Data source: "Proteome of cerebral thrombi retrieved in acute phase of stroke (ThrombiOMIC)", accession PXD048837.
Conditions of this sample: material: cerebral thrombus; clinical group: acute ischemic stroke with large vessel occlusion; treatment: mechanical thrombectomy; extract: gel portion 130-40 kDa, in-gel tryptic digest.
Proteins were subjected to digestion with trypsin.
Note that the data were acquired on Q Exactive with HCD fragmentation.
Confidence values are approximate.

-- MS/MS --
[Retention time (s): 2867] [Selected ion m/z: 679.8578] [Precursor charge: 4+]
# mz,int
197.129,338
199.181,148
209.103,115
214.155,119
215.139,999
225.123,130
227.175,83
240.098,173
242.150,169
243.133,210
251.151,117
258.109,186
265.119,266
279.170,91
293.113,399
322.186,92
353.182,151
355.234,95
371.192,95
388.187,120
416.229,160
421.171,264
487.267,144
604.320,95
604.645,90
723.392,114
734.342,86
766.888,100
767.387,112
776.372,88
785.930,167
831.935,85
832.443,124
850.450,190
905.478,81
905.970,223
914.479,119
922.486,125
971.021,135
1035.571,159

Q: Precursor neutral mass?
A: 2715.402 Da, where the mass equals 4 times (m/z − 1.00728).

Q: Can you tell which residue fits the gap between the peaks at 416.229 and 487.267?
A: Peak-to-peak difference 71.038; matches alanine (A), residue mass 71.037.

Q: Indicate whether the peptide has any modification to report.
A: None.

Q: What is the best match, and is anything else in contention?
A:
- EIYEQLLQEGIDHLLAQHVAHLF 0.99

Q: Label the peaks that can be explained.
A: 199.181 = int LL-CO | 209.103 = int AH | 214.155 = int QL-CO | 215.139 = a2 | 225.123 = b2-H2O | 227.175 = int LL | 240.098 = int EQ-H2O | 242.150 = int QL | 243.133 = b2 | 251.151 = int HL | 258.109 = int EQ | 265.119 = int YE-CO | 279.170 = y2 | 293.113 = int YE | 322.186 = int AHL | 353.182 = int EQL-H2O | 355.234 = int QLL | 371.192 = int EQL | 388.187 = b3-H2O | 416.229 = y3 | 421.171 = int YEQ | 487.267 = y4 | 723.392 = y6 | 785.930 = y14^2 | 850.450 = y15^2 | 905.970 = y16-NH3^2 | 914.479 = y16^2 | 922.486 = y8 | 971.021 = y17^2 | 1035.571 = y9